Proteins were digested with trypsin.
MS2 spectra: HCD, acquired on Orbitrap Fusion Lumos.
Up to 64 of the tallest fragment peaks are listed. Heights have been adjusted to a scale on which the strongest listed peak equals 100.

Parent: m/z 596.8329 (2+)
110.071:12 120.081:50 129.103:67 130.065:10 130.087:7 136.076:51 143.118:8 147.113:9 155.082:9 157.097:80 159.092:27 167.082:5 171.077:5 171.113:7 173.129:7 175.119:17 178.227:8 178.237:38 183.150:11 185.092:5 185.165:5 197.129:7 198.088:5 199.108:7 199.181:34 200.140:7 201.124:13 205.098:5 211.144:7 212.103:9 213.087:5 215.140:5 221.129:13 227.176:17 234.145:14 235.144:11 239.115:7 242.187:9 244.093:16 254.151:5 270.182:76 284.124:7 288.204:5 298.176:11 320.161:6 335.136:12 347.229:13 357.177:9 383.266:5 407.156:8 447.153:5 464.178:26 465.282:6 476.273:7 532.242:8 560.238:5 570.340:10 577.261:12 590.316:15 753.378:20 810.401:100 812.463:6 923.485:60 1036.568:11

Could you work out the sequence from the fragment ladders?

Converting the precursor at m/z 596.8329 (2+) to neutral mass gives 1191.651 Da.

Series: y; read from: C-terminus; start: water plus a proton (19.018):
y1 147.113: +128.095 = K
y2 234.145: +87.032 = S
y3 347.229: +113.084 = L/I
y4 476.273: +129.044 = E
y5 590.316: +114.043 = N
y6 753.378: +163.062 = Y
y7 810.401: +57.023 = G
y8 923.485: +113.084 = L/I
y9 1036.568: +113.083 = L/I
Beyond the last y ion, up to the whole peptide (MH+): 156.09 = possibly R, or G + V (order not shown)

b-ion series, N-terminus onward, starting at 1.007 (a proton):
b? 157.097: +156.090 = possibly R, or G + V (order not shown)
b? 270.182: +113.085 = L/I
b? 383.266: +113.084 = L/I

Combined: [gap 156.090]LLGYNELSK. These steps give only the mass of each gap. Each L may be isoleucine.

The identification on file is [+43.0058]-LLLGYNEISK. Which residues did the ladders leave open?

[+43.0058]-L weighs 156.090, for the gap of 156.090.
The whole peptide comes to 1191.650 Da, against 1191.651 measured.

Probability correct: 90%
Fragment annotation: 129.103 -> a1 | 130.087 -> y1-NH3 | 136.076 -> imm Y | 143.118 -> int LG-CO | 147.113 -> y1 | 157.097 -> b1 | 171.113 -> int LG | 173.129 -> int IS-CO | 199.181 -> int LL-CO | 201.124 -> int IS | 227.176 -> int LL | 234.145 -> y2 | 242.187 -> a2 | 244.093 -> int NE | 270.182 -> b2 | 335.136 -> int GYN | 347.229 -> y3 | 357.177 -> int NEI | 383.266 -> b3 | 407.156 -> int YNE | 464.178 -> int GYNE | 476.273 -> y4 | 590.316 -> y5 | 753.378 -> y6 | 810.401 -> y7 | 923.485 -> y8 | 1036.568 -> y9